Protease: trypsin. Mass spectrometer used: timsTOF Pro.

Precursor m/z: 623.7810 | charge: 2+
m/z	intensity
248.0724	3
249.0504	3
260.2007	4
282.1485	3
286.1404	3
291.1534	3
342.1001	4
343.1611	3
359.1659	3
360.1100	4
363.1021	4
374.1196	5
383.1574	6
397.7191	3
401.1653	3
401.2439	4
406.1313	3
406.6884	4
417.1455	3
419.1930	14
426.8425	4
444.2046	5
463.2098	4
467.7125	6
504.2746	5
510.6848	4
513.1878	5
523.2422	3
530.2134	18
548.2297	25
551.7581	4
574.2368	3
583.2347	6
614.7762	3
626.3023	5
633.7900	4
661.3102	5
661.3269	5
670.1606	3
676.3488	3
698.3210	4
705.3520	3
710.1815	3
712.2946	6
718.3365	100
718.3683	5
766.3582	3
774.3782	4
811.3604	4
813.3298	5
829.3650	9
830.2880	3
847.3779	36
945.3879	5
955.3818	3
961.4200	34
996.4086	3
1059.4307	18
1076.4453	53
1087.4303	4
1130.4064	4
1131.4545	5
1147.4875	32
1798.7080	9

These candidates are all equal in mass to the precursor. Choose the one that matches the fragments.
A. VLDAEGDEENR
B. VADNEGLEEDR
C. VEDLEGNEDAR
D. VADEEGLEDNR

Choice B, VADNEGLEEDR. Matched ions (b and y): 3 for A, 10 for B, 2 for C and 5 for D.

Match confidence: almost certain, 99%
What each peak is: [(286.1404, "b3"), (374.1196, "EED internal"), (383.1574, "b4-NH3"), (419.1930, "y3"), (530.2134, "y4-H2O"), (548.2297, "y4"), (574.2368, "y10 2+"), (614.7762, "parent-H2O 2+"), (661.3102, "y5"), (718.3365, "y6"), (829.3650, "y7-H2O"), (847.3779, "y7"), (961.4200, "y8"), (1059.4307, "y9-NH3"), (1076.4453, "y9"), (1147.4875, "y10")]